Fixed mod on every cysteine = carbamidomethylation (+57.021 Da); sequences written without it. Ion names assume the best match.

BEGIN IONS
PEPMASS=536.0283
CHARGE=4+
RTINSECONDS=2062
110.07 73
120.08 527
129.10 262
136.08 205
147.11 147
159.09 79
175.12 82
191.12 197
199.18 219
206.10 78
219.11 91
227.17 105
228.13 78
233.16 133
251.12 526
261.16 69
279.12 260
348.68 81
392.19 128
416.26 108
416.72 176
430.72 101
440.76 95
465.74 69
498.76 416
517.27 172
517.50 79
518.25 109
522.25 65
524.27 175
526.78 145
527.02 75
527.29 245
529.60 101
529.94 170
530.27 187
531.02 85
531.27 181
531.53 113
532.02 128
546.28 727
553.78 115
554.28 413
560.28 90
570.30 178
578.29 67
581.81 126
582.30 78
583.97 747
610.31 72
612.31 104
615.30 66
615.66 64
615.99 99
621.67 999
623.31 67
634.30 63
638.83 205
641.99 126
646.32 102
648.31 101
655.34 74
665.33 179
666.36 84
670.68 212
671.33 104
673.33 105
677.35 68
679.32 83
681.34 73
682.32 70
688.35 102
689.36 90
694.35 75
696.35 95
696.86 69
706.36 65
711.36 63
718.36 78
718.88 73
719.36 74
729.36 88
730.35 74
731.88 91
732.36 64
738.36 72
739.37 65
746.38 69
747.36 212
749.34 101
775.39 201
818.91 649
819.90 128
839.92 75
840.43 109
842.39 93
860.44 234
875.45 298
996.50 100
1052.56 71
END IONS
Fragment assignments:
* 175.12 = y1
* 440.76 = y7(2+)
* 570.30 = y10(2+)
* 638.83 = y11(2+)
* 731.88 = y13(2+)
* 775.39 = y14(2+)
* 517.27 = y14(3+)
* 818.91 = y15(2+)
* 546.28 = y15(3+)
* 875.45 = y16(2+)
* 583.97 = y16(3+)
* 621.67 = y17(3+)
* 670.68 = y18(3+)
* 279.12 = b2
* 392.19 = b3
* 530.27 = b10(2+)
* 251.12 = a2
* 531.53 = parent-H2O(4+)
* 199.18 = internal LI-CO
* 227.17 = internal LI
* 233.16 = internal FL-CO
* 261.16 = internal FL
* 110.07 = Imm-H
* 120.08 = Imm-F
Putative IDs:
1. MFLISSSVHGSDEHGRLLR, 99%
Mods: none
Monoisotopic mass: 2140.0848 Da
Precursor neutral mass: 2140.084 Da
Order taken from the database: S7-V8, S11-D12, E13-L18

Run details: Conditions of this sample: run type: standard. Peptides were fragmented with HCD. These are synthetic peptides, not a digest.